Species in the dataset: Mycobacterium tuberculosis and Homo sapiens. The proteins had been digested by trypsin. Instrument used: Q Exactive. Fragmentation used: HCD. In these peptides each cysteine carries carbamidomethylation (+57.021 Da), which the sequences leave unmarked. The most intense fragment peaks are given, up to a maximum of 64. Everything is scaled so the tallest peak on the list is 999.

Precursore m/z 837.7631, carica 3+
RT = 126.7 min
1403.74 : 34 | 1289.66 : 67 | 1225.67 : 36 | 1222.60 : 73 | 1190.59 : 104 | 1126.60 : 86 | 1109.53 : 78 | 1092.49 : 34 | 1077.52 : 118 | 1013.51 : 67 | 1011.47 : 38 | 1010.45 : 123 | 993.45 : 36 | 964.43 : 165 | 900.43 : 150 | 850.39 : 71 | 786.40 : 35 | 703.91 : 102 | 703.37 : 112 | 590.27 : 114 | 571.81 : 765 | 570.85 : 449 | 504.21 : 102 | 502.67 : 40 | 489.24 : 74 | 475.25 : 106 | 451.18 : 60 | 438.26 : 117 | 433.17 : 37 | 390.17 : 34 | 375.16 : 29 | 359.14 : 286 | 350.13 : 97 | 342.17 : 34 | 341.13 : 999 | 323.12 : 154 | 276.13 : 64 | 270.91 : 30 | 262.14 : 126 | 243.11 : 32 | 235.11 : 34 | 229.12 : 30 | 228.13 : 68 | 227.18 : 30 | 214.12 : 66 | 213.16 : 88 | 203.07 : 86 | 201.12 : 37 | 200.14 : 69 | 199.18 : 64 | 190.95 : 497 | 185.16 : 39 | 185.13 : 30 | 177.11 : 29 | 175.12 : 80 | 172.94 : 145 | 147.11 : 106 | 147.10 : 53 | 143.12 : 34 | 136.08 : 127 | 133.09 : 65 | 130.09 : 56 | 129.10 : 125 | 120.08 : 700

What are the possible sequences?
SDFTAFQNVVLVLLNM[Oxidation]LDNVDK (secure)

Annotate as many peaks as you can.
y1	147.11
y2	262.14
y4	475.25
y5	590.27
y6	703.37
y7	850.39
y8	964.43
y9	1077.52
y10	1190.59
y11	1289.66
b2	203.07
b3	350.13
b4	451.18
b9	1010.45
b10	1109.53
b11	1222.60
y1-H2O	129.10
y1-NH3	130.09
y7-CH4SO	786.40
y8-CH4SO	900.43
y10-CH4SO	1126.60
y11-CH4SO	1225.67
b4-H2O	433.17
b5-H2O	504.21
b10-NH3	1092.49
int(QNV)	342.17
int(FQN)	390.17
int(FQNV)	489.24
immonium F	120.08

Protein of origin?
Protein LEG1 homolog (LEG1, Q6P5S2, Homo sapiens), residues 281 to 302.

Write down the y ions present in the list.
y1, y2, y4, y5, y6, y7, y8, y9, y10 and y11.